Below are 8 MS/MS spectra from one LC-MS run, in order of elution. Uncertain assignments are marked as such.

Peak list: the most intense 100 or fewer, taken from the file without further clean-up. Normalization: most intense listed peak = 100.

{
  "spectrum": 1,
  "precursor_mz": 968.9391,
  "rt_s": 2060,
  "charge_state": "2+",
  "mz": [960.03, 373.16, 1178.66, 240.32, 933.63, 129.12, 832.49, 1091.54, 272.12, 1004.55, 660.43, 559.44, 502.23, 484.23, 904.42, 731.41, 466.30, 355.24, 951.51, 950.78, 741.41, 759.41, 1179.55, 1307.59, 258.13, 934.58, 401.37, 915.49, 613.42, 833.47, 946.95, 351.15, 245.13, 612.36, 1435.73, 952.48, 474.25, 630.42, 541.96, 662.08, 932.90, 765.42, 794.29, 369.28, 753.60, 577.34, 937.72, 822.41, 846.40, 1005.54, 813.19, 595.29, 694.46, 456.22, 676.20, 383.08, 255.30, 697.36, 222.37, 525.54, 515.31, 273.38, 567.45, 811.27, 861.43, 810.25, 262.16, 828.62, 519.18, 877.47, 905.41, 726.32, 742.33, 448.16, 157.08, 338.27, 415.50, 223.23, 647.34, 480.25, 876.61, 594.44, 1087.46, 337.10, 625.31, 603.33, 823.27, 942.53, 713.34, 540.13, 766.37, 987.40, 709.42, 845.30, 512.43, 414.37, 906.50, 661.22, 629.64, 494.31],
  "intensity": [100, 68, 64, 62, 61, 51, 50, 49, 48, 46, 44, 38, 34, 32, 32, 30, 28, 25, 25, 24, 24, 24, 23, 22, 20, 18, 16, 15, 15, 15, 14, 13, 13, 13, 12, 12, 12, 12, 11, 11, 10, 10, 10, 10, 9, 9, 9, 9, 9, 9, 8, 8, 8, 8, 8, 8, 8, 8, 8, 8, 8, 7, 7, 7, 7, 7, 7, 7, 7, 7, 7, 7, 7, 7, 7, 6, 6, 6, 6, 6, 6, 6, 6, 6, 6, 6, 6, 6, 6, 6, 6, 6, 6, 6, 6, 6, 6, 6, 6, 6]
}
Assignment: EKDEQQ(+0.98)SSATTATGETPR
Confidence: 95%
Next best: none in contention
Modified residues: deamidation on Q6 | Elemental formula: C76H125N23O36 | Observed mass: 1935.864 Da | Order not fixed by the main ion series: D3-Q5, G14-T16, P17-R18
Marked peaks: 272.12 (y2), 559.44 (y5), 660.43 (y6), 731.41 (y7), 832.49 (y8), 933.63 (y9), 1004.55 (y10), 1091.54 (y11), 1178.66 (y12), 1307.59 (y13), 904.42 (y17++), 258.13 (b2), 630.42 (b5), 759.41 (b6), 846.40 (b7), 157.08 (y1-H2O), 255.30 (y2-NH3), 713.34 (y7-H2O), 240.32 (b2-H2O), 484.23 (b4-H2O), 612.36 (b5-H2O), 613.42 (b5-NH3), 741.41 (b6-H2O), 1087.46 (b10-H2O), 474.25 (a4), 355.24 (b3-H2O or y3-H2O), 373.16 (y3 or b3), 502.23 (y4 or b4), 915.49 (b8-H2O or y9-H2O), 1435.73 (y14 or b14), 960.03 (prec-H2O++), 833.47 (y8 iso1), 934.58 (y9 iso1), 1005.54 (y10 iso1), 1179.55 (y12 iso1)

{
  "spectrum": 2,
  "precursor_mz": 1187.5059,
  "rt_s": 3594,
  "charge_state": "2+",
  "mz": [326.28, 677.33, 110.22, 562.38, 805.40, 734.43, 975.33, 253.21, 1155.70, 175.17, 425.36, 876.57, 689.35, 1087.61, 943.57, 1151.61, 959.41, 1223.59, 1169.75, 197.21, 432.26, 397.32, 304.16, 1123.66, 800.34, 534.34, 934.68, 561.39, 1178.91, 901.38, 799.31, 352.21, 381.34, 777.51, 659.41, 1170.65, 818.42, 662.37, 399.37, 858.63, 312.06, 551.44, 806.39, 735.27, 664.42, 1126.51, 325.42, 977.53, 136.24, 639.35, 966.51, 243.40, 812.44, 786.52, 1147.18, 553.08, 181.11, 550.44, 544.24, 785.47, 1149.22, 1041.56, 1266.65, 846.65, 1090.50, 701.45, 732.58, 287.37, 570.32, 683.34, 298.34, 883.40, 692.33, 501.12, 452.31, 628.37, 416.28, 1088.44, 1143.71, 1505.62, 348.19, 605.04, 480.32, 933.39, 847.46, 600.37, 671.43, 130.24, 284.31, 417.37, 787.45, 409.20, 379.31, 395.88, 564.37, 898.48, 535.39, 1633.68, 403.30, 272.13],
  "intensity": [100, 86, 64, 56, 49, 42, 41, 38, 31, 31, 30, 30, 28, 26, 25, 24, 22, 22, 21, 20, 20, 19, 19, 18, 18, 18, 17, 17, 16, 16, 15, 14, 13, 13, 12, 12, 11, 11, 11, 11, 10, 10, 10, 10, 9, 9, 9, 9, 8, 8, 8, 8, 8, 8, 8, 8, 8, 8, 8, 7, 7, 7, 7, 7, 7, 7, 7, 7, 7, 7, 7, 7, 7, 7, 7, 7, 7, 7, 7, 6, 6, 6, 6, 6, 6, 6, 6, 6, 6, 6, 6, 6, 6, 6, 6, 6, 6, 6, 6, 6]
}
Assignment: (+26.02)-IGEVHDGAATMDWM(+15.99)EQEQER
Confidence: 85%
Next best: none in contention
Modified residues: an acetaldehyde adduct on the N-terminus and oxidation on M14 | Observed mass: 2372.997 Da | Order not fixed by the main ion series: I1-G2, W13-M14
Marked peaks: 175.17 (y1), 304.16 (y2), 432.26 (y3), 561.39 (y4), 689.35 (y5), 818.42 (y6), 1151.61 (y8), 1266.65 (y9), 785.47 (y12++), 975.33 (y16++), 197.21 (b2), 326.28 (b3), 425.36 (b4), 562.38 (b5), 677.33 (b6), 734.43 (b7), 805.40 (b8), 876.57 (b9), 977.53 (b10), 1223.59 (b12), 671.43 (y5-H2O), 800.34 (y6-H2O), 966.51 (y16-H2O++), 659.41 (b6-H2O), 1090.50 (b11-H2O), 298.34 (a3), 397.32 (a4), 534.34 (a5), 777.51 (a8), 110.22 (imm(H)), 735.27 (b7 iso1), 806.39 (b8 iso1)

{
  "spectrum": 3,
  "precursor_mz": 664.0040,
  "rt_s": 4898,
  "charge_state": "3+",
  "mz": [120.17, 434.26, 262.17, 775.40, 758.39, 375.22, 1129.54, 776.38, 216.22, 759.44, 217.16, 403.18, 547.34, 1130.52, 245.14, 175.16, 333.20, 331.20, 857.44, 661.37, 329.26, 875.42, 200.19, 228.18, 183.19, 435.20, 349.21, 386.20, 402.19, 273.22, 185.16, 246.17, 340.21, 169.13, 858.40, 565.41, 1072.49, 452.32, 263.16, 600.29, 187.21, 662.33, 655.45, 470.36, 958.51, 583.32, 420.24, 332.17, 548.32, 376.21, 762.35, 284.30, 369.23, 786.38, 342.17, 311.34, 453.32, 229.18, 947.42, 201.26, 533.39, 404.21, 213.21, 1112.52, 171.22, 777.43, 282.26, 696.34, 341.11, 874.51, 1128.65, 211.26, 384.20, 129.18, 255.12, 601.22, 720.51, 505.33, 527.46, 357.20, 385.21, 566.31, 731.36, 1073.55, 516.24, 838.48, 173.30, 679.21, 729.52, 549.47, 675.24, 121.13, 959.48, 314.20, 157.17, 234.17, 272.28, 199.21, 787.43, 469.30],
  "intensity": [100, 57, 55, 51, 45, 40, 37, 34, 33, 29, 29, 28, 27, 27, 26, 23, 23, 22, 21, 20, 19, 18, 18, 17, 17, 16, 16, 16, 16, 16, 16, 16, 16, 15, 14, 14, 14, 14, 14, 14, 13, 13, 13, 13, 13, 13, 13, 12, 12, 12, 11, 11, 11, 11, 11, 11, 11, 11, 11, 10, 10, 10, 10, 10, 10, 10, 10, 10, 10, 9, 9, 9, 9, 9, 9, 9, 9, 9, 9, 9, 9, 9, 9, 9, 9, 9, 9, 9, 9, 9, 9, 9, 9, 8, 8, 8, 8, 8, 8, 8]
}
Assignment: unknown
Observed mass: 1988.990 Da

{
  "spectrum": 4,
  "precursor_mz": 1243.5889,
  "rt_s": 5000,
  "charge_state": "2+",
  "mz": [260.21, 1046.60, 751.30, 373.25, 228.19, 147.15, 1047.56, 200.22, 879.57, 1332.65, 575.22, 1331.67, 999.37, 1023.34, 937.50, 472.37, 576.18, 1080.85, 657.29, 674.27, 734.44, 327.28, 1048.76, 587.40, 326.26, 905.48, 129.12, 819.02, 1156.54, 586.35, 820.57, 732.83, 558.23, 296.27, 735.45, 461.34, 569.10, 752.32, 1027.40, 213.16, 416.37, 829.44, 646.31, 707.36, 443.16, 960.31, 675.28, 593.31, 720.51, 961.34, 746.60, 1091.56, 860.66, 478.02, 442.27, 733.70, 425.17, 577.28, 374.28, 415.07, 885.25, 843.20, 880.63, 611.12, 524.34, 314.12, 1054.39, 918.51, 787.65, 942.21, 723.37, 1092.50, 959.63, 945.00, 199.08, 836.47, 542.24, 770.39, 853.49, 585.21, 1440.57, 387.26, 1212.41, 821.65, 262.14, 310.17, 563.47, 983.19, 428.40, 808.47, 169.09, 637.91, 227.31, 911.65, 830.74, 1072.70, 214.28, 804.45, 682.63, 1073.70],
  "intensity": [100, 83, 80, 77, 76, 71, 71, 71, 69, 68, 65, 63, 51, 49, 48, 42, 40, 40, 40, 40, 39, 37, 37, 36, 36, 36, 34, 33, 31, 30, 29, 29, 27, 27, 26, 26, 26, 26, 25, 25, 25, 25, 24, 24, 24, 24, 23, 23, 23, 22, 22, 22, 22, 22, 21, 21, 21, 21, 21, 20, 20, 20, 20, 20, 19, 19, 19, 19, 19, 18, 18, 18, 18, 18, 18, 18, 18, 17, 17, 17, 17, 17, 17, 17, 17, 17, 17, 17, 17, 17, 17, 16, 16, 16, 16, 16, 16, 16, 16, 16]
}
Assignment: NIVDGN(+0.98)HQM(+15.99)EPGMPESFNVLLK
Confidence: 85%
Next best: NIVDGNHQ(+0.98)M(+15.99)EPGMPESFNVLLK (prob. 5%)
Localization is not certain.
Modified residues: deamidation on N6 and oxidation on M9 | Elemental formula: C107H168N28O36S2 | Observed mass: 2485.163 Da | Order not fixed by the main ion series: N1-I2, G5-H7, M9-E10, P11-M13, P14-E15, S16-F17
Marked peaks (first sequence): 147.15 (y1), 260.21 (y2), 373.25 (y3), 472.37 (y4), 586.35 (y5), 820.57 (y7), 1046.60 (y9), 1331.67 (y12), 804.45 (y14++), 1080.85 (y19++), 228.19 (b2), 327.28 (b3), 442.27 (b4), 751.30 (b7), 1440.57 (b13), 129.12 (y1-H2O), 310.17 (b3-NH3), 425.17 (b4-NH3), 200.22 (a2), 723.37 (a7), 374.28 (y3 iso1), 752.32 (b7 iso1), 821.65 (y7 iso1)

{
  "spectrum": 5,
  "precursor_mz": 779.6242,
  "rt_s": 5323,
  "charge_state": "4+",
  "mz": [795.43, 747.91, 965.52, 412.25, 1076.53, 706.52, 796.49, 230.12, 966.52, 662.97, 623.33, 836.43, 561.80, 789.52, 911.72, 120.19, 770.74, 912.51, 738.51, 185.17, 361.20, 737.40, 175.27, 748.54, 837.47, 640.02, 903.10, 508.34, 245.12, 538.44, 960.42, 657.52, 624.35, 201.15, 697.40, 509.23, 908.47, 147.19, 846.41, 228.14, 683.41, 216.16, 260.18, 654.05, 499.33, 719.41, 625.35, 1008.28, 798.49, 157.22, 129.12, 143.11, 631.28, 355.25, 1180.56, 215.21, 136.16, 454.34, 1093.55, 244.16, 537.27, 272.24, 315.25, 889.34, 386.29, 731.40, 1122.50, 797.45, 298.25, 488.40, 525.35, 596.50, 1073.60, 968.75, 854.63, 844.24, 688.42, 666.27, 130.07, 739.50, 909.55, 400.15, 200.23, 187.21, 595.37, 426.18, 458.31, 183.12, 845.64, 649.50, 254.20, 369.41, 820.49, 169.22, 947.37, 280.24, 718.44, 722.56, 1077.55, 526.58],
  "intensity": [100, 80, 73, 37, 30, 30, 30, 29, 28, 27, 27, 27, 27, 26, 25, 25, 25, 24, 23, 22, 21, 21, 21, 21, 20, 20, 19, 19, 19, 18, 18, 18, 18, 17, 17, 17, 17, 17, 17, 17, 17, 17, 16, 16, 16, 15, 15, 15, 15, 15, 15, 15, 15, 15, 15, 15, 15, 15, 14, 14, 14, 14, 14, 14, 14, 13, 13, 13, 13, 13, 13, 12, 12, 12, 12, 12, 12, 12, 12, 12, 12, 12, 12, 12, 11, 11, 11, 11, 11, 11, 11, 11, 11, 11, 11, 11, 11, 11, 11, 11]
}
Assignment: FDHHSIVGDNW(+15.99)SPSLNLSQGLGDDFTLK
Confidence: 85%
Next best: none in contention
Modified residues: oxidation on W11 | Elemental formula: C138H203N37O46 | Observed mass: 3114.468 Da | Order not fixed by the main ion series: F1-H3, S5-I6, G8-N10, P13-S14, L15-L17
Marked peaks: 147.19 (y1), 260.18 (y2), 361.20 (y3), 508.34 (y4), 623.33 (y5), 738.51 (y6), 795.43 (y7), 908.47 (y8), 965.52 (y9), 1093.55 (y10), 1180.56 (y11), 400.15 (b3), 537.27 (b4), 737.40 (b6), 836.43 (b7), 1122.50 (b10), 561.80 (b10++), 662.97 (b11++), 706.52 (b12++), 798.49 (b14++), 968.75 (b17++), 129.12 (y1-H2O), 245.12 (b2-H2O), 739.50 (y6 iso1), 796.49 (y7 iso1), 909.55 (y8 iso1), 966.52 (y9 iso1)

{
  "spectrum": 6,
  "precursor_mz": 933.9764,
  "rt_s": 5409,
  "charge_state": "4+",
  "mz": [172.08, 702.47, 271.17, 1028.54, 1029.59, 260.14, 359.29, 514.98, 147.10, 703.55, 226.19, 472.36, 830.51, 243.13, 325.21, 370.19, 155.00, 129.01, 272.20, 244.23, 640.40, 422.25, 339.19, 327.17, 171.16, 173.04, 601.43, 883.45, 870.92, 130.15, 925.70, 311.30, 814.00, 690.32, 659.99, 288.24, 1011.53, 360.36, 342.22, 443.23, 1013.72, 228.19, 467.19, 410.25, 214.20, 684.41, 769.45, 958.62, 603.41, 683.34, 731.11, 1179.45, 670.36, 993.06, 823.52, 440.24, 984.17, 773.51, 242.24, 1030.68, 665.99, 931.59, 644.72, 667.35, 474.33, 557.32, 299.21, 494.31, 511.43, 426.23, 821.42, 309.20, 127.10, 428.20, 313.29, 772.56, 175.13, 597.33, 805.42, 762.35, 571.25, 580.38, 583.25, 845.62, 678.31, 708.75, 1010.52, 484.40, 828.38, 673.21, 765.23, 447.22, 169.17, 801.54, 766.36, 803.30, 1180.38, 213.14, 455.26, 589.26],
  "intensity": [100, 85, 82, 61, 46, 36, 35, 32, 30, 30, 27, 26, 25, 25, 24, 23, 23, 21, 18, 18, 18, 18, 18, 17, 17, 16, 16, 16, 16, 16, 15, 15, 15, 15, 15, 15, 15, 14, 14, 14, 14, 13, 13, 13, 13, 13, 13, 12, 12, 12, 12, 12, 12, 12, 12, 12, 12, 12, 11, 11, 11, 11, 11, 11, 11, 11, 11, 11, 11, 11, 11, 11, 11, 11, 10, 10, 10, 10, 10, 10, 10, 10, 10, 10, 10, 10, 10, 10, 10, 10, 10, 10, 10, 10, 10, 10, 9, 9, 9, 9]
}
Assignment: unidentified
Observed mass: 3731.876 Da

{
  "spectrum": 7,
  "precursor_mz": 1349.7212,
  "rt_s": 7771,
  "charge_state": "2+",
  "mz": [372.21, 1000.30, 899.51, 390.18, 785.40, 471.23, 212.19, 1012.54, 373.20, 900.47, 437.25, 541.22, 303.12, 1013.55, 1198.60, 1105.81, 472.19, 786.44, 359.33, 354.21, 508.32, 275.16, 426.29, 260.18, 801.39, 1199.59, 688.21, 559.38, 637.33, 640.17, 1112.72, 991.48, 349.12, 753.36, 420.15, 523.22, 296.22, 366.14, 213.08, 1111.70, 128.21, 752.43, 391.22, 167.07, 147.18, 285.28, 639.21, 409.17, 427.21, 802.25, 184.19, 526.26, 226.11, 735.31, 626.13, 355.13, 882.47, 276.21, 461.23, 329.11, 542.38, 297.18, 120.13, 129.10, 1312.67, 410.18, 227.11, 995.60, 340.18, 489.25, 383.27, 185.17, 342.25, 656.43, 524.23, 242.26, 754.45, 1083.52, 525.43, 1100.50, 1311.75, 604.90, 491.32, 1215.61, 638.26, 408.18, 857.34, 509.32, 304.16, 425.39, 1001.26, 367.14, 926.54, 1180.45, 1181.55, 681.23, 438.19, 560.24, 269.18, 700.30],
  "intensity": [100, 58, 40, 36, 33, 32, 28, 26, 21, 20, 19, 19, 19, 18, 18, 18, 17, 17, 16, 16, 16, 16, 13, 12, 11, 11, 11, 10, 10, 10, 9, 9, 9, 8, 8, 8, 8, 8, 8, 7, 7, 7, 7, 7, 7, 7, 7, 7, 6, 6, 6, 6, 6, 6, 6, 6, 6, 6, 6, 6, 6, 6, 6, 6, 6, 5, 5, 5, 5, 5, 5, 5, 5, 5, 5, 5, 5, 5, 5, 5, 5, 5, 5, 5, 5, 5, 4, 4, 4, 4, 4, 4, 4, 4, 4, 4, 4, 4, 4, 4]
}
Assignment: (+42.01)-LFSVPNPGAAEDFLSVINPESLVIK
Confidence: 90%
Next best: none in contention
Modified residues: acetylation on the N-terminus | Elemental formula: C125H196N28O38 | Observed mass: 2697.428 Da | Order not fixed by the main ion series: L1-F2, P5-N6, P7-F13, L14-S15, P19-E20, S21-L22
Marked peaks: 147.18 (y1), 260.18 (y2), 359.33 (y3), 559.38 (y5), 785.40 (y7), 899.51 (y8), 1012.54 (y9), 1111.70 (y10), 1311.75 (y12), 656.43 (y12++), 1000.30 (y19++), 1105.81 (y21++), 303.12 (b2), 390.18 (b3), 489.25 (b4), 700.30 (b6), 342.25 (y3-NH3), 882.47 (y8-NH3), 995.60 (y9-NH3), 372.21 (b3-H2O), 471.23 (b4-H2O), 275.16 (a2), 461.23 (a4), 1198.60 (y11 or y23++), 120.13 (imm(F)), 373.20 (b3-H2O iso1), 391.22 (b3 iso1), 560.24 (y5 iso1), 786.44 (y7 iso1), 900.47 (y8 iso1), 1013.55 (y9 iso1)

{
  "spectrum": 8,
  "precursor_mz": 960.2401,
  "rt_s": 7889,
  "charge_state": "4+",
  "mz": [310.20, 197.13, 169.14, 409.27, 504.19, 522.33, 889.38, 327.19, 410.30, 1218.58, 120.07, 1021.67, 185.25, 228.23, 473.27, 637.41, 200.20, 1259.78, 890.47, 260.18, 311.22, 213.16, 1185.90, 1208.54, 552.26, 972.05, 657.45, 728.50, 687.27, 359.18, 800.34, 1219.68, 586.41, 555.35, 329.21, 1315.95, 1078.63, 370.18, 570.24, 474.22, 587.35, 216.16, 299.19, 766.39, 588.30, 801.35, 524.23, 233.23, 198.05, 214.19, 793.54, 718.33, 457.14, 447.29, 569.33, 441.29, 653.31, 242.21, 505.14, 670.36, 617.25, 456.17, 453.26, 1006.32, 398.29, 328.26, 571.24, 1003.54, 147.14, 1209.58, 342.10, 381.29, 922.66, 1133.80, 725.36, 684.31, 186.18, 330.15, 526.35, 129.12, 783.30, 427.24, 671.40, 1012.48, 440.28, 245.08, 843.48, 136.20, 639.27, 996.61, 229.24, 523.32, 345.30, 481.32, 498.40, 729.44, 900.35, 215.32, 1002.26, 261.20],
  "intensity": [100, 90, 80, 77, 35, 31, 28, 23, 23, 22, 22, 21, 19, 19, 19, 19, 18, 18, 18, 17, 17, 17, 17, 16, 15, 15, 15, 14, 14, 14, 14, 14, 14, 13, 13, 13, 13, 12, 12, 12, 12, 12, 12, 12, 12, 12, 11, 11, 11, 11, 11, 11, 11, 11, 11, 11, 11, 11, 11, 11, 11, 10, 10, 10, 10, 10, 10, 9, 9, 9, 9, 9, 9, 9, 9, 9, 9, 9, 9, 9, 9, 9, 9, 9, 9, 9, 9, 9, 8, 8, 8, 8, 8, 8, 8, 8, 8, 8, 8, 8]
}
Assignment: (+26.02)-AVIVLDENDNVIFSQLVDEITHEPDYDAALNVLK
Confidence: 90%
Next best: none in contention
Modified residues: an acetaldehyde adduct on the N-terminus | Observed mass: 3836.931 Da | Order not fixed by the main ion series: A1-V2, N8-V11, I12-L16, D18-I20, T21-E23, P24-Y26
Marked peaks: 147.14 (y1), 260.18 (y2), 359.18 (y3), 473.27 (y4), 586.41 (y5), 657.45 (y6), 329.21 (y6++), 728.50 (y7), 843.48 (y8), 1218.58 (y11), 793.54 (y14++), 972.05 (y17++), 1021.67 (y18++), 1315.95 (y23++), 197.13 (b2), 310.20 (b3), 409.27 (b4), 522.33 (b5), 637.41 (b6), 766.39 (b7), 1208.54 (b11), 129.12 (y1-H2O), 242.21 (y2-H2O), 569.33 (y5-NH3), 169.14 (a2), 381.29 (a4), 504.19 (y9++ or b5-H2O), 120.07 (imm(F)), 136.20 (imm(Y)), 410.30 (b4 iso1), 523.32 (b5 iso1), 729.44 (y7 iso1), 1209.58 (b11 iso1), 1219.68 (y11 iso1)

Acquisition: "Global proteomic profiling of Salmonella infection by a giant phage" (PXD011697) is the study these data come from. Sample conditions: organism: Salmonella enterica serovar Typhimurium; material: cells; medium: M9CA medium with glucose. The protease used was trypsin. Acquired on Orbitrap Fusion Lumos. Fragment masses are of low resolution, good to about 0.5 m/z.